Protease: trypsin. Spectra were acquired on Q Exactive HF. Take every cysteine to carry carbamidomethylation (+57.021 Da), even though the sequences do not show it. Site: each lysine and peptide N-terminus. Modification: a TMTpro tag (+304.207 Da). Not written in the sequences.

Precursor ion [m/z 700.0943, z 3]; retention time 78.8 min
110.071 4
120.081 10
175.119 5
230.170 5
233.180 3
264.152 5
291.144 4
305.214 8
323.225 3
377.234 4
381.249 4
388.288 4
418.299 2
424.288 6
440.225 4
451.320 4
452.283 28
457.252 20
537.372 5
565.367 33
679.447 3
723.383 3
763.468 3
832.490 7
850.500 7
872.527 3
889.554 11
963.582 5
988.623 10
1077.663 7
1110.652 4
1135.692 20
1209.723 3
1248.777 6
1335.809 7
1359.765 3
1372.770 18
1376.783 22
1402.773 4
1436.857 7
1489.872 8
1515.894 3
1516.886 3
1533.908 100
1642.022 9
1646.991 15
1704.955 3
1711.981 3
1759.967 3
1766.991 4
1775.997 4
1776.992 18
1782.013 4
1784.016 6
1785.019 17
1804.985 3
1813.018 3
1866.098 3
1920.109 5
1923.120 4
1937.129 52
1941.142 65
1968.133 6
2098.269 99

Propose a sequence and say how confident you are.
FIPTSIFVKPQGR 99%

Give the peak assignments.
1533.908 (y11+); 2098.269 (precursor+); 565.367 (b2+); 452.283 (b1+); 1135.692 (y7+); 457.252 (y4+); 1646.991 (y12+); 889.554 (y5+); 988.623 (y6+); 120.081 (imm. F); 1642.022 (b9+); 305.214 (tag ion); 1335.809 (y9+); 850.500 (b5+); 1436.857 (y10+); 832.490 (b5-H2O+); 1248.777 (y8+); 424.288 (a1+); 175.119 (y1+); 537.372 (a2+); 963.582 (b6+); 440.225 (y4-NH3+); 1110.652 (b7+); 1516.886 (y11-NH3+); 872.527 (y5-NH3+); 763.468 (b4+); 1515.894 (y11-H2O+); 679.447 (internal FVK); 1209.723 (b8+)

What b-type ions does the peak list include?
b1, b2, b4, b5, b6, b7, b8 and b9.

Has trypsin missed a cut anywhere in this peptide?
None present.

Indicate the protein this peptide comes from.
Trafficking protein particle complex subunit 11 (Trappc11, A0A0G2K1K5), residues 1111 to 1123.

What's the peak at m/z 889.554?
The signal at m/z 889.554 corresponds to y5+, namely the last 5 residues (KPQGR), charge 1+.